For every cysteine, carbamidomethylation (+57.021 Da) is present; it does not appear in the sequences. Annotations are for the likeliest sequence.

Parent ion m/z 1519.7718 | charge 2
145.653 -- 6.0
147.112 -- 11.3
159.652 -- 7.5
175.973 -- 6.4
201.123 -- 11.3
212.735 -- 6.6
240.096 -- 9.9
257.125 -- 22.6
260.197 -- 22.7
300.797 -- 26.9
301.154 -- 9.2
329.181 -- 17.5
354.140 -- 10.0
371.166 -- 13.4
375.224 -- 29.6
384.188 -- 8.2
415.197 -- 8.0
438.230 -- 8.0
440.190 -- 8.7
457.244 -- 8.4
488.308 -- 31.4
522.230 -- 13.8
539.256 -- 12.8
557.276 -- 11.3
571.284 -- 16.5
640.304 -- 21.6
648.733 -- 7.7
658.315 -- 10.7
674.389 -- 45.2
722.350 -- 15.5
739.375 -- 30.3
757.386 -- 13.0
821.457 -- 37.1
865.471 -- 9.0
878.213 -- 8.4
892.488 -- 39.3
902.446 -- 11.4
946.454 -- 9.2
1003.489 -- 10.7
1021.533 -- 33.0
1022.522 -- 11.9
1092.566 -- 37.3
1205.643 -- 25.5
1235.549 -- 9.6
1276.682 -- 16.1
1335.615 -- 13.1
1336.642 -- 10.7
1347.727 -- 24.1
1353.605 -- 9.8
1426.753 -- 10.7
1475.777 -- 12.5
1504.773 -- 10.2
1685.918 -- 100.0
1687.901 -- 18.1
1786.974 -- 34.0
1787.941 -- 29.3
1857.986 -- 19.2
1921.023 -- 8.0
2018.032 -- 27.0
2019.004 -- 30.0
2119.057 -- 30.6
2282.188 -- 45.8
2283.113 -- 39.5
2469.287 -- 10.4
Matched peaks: 1685.92 is y15+, 2282.19 is y20+, 674.39 is y5+, 892.49 is y7+, 1092.57 is y9+, 821.46 is y6+, 1786.97 is y16+, 1021.53 is y8+, 488.31 is y4+, 2119.06 is y19+, 739.38 is b7-H2O+, 375.22 is y3+, 2018.03 is b19+, 1205.64 is y10+, 1347.73 is y12+, 260.20 is y2+, 257.13 is internal QQ, 640.30 is b6-H2O+, 1857.99 is y17+, 329.18 is b3+, 571.28 is b5+, 1276.68 is y11+, 371.17 is internal QQN, 1335.62 is b12-H2O+, 757.39 is b7+, 1475.78 is y13+, 902.45 is b8-H2O+, 147.11 is y1+, 201.12 is b2+, 658.32 is b6+, 1003.49 is b9-H2O+, 1353.61 is b12+, 1235.55 is b11-NH3+, 457.24 is b4+, 415.20 is internal WID
Candidate: TVQQNSVYTCATPLQAALAEAFWIDIK
How sure: almost certain, 99%
Next best: none in contention
Explained intensity: 69%
Bonds covered: 23 of 26

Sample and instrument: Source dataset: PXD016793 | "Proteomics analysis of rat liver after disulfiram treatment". The analysed material came from Rattus norvegicus. Recorded for this sample: strain: Sprague-Dawley; material: liver; treatment: none (standard diet alone); dose: 0 mg/kg body weight; medium: standard diet; time: 12 weeks. Digested with trypsin. Mass spectrometer: Q Exactive. Fragmentation method: HCD.